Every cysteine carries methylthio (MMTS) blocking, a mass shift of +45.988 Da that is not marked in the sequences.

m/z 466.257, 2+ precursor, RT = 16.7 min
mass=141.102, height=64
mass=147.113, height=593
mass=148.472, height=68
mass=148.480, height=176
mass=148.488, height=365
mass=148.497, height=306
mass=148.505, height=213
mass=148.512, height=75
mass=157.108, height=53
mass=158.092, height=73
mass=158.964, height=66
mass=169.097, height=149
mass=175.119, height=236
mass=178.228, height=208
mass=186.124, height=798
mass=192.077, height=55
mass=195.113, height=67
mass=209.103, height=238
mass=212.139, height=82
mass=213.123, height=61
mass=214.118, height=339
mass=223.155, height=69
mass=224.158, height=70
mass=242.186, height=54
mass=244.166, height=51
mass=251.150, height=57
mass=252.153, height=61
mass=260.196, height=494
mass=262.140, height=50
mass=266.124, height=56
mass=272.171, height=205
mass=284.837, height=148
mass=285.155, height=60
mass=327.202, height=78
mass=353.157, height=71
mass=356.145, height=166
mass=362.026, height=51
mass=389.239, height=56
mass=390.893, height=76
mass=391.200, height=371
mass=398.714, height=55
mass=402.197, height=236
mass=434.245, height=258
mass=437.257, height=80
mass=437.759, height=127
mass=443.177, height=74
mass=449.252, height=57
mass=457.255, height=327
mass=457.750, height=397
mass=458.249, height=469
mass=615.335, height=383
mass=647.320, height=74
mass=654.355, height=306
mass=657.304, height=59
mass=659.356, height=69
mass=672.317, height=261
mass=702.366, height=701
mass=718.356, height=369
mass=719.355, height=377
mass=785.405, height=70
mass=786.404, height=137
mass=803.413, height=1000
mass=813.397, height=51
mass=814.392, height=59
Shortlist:
1. KTSPEELK: firm
Modifications: none
Theoretical neutral mass: 930.5022 Da
Bonds covered: 6 of 7
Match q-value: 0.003
Measured neutral mass: 930.499 Da
Peaks accounted for: y1 147.113, b2-H2O 212.139, b2-NH3 213.123, y2-H2O 242.186, y2 260.196, internal PEE 356.145, y3 389.239, internal SPEE 443.177, p-H2O^2+ 457.255, y5 615.335, b6 672.317, y6 702.366, b7 785.405, y7 803.413

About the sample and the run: Organism: Mus musculus. Conditions of this sample: strain: TSGFP trophoblast stem cell line; material: trophoblast stem cells; genotype: Tbl1x-3xFlag overexpression; treatment: PD0325901; dose: 3 µM; extract: anti-FLAG co-immunoprecipitation of nuclear extract, on-bead digest; method: Orbitrap Fusion Lumos. Proteins were proteolysed with trypsin. Fragmentation type: HCD.